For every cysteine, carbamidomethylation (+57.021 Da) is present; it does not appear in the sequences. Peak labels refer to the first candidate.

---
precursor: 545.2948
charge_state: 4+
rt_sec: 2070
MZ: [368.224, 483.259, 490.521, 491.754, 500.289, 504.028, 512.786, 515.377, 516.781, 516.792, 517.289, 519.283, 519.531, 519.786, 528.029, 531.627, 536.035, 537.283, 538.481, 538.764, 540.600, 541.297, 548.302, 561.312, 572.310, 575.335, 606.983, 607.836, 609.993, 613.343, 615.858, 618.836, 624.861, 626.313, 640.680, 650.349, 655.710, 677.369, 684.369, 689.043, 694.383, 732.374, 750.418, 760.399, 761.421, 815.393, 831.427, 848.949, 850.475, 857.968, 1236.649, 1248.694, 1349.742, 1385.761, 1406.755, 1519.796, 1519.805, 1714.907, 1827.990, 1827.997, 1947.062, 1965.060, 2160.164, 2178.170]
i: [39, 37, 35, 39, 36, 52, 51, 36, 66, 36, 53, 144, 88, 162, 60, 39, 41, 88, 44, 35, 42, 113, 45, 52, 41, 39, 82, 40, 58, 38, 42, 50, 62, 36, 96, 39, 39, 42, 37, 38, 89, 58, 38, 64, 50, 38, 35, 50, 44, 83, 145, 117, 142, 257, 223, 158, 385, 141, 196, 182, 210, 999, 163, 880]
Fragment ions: y6 2+ = 368.22; y12 3+ = 500.29; y14 3+ = 572.31; y15 3+ = 609.99; y10 2+ = 624.86; y11-H2O 2+ = 684.37; b14 2+ = 831.43; y14-H2O 2+ = 848.95; y7 = 850.48; y14 2+ = 857.97; y10 = 1248.69; y11 = 1385.76; y14 = 1714.91; y15 = 1828.00; y16-H2O = 1947.06; y16 = 1965.06; precursor = 2178.17
Sequence: NVHLSEIHELRDFAIKEK 0.99
Modifications: none
Calculated mass: 2177.1593 Da
Bonds covered: 9 of 17
From protein: Phosphoribosylamine--glycine ligase (purD, A0A3M7LCL0)
Neutral mass: 2177.150 Da
Order not fixed by the main ion series: N1-V2, S5-E6, E9-R11, F13-A14, I15-K18

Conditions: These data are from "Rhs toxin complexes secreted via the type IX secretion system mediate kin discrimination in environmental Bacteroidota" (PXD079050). The sample is from Chryseobacterium nematophagum. Experimental condition: material: culture supernatant (secreted proteins); time: overnight culture; extract: TCA precipitation. The protease here was trypsin. Spectra from timsTOF HT.